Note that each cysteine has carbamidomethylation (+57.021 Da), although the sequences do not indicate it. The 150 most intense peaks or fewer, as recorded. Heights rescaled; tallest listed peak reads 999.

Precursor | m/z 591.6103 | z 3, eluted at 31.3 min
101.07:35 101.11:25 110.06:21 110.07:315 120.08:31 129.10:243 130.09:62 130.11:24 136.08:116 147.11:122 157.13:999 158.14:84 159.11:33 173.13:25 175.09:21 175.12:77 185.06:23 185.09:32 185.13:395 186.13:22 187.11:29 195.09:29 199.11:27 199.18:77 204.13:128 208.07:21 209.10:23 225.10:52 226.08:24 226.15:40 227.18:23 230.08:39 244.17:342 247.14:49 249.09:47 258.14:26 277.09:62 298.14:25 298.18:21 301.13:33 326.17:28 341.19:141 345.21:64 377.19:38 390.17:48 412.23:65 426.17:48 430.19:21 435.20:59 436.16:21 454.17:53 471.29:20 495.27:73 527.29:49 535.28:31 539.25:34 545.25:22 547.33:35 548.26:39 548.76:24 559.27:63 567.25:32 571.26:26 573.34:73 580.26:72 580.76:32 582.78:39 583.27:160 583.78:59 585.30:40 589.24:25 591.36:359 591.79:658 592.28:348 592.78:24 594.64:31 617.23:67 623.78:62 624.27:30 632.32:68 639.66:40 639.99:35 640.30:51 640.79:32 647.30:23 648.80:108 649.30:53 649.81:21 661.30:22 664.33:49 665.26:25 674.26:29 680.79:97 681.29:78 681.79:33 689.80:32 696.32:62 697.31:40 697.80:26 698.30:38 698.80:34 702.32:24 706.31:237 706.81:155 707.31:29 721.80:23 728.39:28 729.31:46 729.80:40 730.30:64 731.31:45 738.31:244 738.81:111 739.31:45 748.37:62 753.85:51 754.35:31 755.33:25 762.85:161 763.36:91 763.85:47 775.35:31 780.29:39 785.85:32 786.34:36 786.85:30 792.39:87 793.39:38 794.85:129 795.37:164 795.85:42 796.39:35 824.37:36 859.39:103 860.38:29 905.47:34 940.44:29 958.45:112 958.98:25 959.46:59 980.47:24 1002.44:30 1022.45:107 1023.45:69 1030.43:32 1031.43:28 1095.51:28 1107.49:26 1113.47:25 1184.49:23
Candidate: ALLN(+0.98)NSHYYHM(+15.99)AHGK (prob. 0.85); alternatively ALLNN(+0.98)SHYYHM(+15.99)AHGK (prob. 0.15)
The doubt is over which residue is modified.
Theoretical neutral mass: 1771.8100 Da | Bonds covered: 13 of 14 | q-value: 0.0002 | Taxon: Homo sapiens | Measured neutral mass: 1771.809 Da | Stretches of unproven order: A1-L2
Marked peaks (best match): imm. K (101.11), imm. H (110.07), y1-H2O+ (129.10), y1-NH3+ (130.09), y1-H2O+ isotope (130.11), imm. Y (136.08), y1+ (147.11), a2+ (157.13), a2+ isotope (158.14), b2+ (185.13), b2+ isotope (186.13), y2-NH3+ (187.11), internal HG (195.09), internal LL-CO (199.18), y2+ (204.13), internal AH (209.10), internal SH (225.10), internal LL (227.18), internal N(+0.98)N (230.08), internal HY (301.13), y3+ (341.19), y4+ (412.23), y7++ (430.19), internal N(+0.98)NSH (454.17), y5-CH4SO+ (495.27), b9++ (539.25), y9-CH4SO++ (548.26), y9-CH4SO++ isotope (548.76), y5+ (559.27), y9++ (580.26), y9++ isotope (580.76), y10++ (623.78), y10++ isotope (624.27), y6-CH4SO+ (632.32), y11-CH4SO++ (648.80), y11-CH4SO++ isotope (649.30), y11++ (680.79), y11++ isotope (681.29), y6+ (696.32), y12-CH4SO++ (706.31), y12-CH4SO++ isotope (706.81), y12-CH4SO++ 2nd isotope (707.31), y12-H2O++ (729.31), y12++ (738.31), y12++ isotope (738.81), y12++ 2nd isotope (739.31), y13-CH4SO++ (762.85), y13-CH4SO++ isotope (763.36), y13-CH4SO++ 2nd isotope (763.85), y13-H2O++ (785.85), y13-NH3++ (786.34), y13-NH3++ isotope (786.85), y13++ (794.85), y7+ (859.39), y8-CH4SO+ (958.45), y8-CH4SO+ isotope (959.46), y8+ (1022.45), y8+ isotope (1023.45), y9-CH4SO+ (1095.51)

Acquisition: Sample: Homo sapiens. Experimental condition: strain: VCaP; material: prostate cancer cell line. Proteins were digested with trypsin. MS2 spectra: HCD, acquired on Q Exactive Plus.